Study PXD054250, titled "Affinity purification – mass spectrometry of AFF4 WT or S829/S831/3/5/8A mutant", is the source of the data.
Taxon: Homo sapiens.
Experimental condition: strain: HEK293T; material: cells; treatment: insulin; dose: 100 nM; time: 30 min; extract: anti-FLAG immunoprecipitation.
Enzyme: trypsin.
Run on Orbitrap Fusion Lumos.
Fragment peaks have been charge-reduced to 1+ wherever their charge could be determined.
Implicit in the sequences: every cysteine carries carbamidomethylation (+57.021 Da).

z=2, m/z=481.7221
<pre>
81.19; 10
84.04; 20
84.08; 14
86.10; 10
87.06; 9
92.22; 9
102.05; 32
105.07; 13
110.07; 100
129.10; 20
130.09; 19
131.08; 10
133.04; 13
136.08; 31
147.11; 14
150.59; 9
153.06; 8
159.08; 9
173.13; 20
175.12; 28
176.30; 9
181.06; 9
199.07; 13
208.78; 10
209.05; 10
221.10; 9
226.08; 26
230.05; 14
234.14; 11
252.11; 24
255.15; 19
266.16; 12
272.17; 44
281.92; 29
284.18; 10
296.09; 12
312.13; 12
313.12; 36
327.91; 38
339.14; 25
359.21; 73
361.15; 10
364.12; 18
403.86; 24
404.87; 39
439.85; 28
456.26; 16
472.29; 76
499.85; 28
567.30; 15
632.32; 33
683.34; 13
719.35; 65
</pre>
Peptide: ENSCLSPR, 0.99
Error: +1.0 ppm | Explained intensity: 41% | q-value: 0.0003
Peak labels: 84.04 E-18 immonium | 86.10 L/I immonium | 87.06 N immonium | 102.05 a1 | 133.04 C(cam) immonium | 175.12 y1 | 226.08 b2-18 | 255.15 y2-17 | 272.17 y2 | 313.12 b3-18 | 359.21 y3 | 361.15 SCL internal | 472.29 y4 | 632.32 y5 | 719.35 y6